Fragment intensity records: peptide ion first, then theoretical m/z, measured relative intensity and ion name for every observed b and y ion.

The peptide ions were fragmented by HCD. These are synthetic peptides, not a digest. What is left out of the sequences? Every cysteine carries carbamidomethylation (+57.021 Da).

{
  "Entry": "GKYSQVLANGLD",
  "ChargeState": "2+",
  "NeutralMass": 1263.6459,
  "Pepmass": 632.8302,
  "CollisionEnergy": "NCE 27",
  "mass": [134.045,186.124,247.129,304.150,349.187,418.193,436.219,481.259,489.230,509.769,564.278,566.311,602.314,663.346,701.383,776.430,847.467,961.510,1018.532,1131.616],
  "height": [22,18,37,15,6,16,12,5,28,63,16,14,26,48,9,50,38,23,100,6],
  "ann": ["y1","b2","y2","y3","b3","y4","b4","b9^2","y5","b10^2","b5","b11^2","y6","b6","y7","b7","b8","b9","b10","b11"]
}